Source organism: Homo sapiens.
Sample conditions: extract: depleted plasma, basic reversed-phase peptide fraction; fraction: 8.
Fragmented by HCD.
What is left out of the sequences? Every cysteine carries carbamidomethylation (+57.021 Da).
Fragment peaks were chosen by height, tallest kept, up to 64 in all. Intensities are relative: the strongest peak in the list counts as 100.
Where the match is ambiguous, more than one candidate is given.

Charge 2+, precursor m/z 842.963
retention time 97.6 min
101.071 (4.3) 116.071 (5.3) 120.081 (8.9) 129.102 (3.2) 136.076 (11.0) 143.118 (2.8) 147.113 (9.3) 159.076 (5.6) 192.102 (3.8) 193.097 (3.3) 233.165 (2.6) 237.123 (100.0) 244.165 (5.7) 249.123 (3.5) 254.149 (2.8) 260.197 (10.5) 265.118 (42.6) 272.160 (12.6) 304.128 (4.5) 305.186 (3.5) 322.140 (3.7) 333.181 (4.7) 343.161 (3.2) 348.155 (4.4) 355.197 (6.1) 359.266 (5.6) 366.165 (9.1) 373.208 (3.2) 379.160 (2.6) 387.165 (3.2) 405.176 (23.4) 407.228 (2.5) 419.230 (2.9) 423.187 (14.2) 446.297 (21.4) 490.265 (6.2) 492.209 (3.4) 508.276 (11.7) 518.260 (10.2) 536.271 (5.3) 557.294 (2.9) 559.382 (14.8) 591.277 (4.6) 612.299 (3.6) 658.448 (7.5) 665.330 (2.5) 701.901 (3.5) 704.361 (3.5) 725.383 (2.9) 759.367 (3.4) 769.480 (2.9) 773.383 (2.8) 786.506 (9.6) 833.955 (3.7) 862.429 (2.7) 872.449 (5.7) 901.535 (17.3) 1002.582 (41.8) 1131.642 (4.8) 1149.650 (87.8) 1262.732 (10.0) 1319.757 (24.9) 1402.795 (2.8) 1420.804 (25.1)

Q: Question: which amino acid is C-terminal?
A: K, lysine.

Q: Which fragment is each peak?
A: 147.11 is y1 +K, 260.20 is y2 +L, 359.27 is y3 +V, 446.30 is y4 +S, 559.38 is y5 +L, 658.45 is y6 +V, 786.51 is y7 +Q, 901.54 is y8 +D, 1002.58 is y9 +T, 1149.65 is y10 +F, 1262.73 is y11 +I, 1319.76 is y12 +G, 1420.80 is y13 +T, 265.12 is b2 +TY, 366.17 is b3 +T, 423.19 is b4 +G, 536.27 is b5 +I, 129.10 is y1-H2O, 769.48 is y7-NH3, 1131.64 is y10-H2O, 1402.80 is y13-H2O, 701.90 is y13-H2O^2, 348.16 is b3-H2O, 405.18 is b4-H2O, 518.26 is b5-H2O, 665.33 is b6-H2O, 237.12 is a2, 508.28 is a5, 833.96 is precursor-H2O^2, 159.08 is int(TG), 249.12 is int(FT), 254.15 is int(TGI-H2O), 272.16 is int(TGI), 304.13 is int(YTG-H2O), 322.14 is int(YTG), 343.16 is int(DQV), 419.23 is int(TGIF), 492.21 is int(FTDQ), 101.07 is immonium Q, 120.08 is immonium F, 136.08 is immonium Y

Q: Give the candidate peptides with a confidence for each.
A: TYTGIFTDQVLSVLK
Conf.: 99%

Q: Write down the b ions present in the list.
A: b2, b3, b4 and b5.

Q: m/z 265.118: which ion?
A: mz=265.118; ion=b2; description=the first 2 residues (TY), charge 1+